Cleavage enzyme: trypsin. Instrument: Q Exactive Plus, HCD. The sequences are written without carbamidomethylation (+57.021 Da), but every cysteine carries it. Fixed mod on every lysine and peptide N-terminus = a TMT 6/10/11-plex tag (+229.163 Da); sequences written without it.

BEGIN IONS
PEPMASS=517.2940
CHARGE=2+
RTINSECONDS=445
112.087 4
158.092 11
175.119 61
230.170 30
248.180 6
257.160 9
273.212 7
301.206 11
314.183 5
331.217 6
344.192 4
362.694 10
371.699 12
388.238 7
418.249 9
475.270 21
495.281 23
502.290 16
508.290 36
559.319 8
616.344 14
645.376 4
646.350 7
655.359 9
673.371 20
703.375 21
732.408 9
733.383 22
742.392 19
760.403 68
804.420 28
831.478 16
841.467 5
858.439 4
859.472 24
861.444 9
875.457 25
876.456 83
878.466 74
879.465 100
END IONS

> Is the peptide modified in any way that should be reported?
None.

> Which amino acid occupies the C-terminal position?
Arginine, i.e. R.

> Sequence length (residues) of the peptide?
The peptide is 8 residues long.

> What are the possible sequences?
ASSPTSVR (0.99)

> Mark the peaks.
R-NH3 immonium	112.087
y1-NH3	158.092
y1	175.119
whole tag	230.170
y2-NH3	257.160
a1	273.212
b1	301.206
y3-NH3	344.192
b2	388.238
b3	475.270
precursor-H2O++	508.290
y5	559.319
a5	645.376
y6	646.350
b5-H2O	655.359
b5	673.371
a6	732.408
y7	733.383
b6-H2O	742.392
b6	760.403
a7	831.478
b7-H2O	841.467
b7	859.472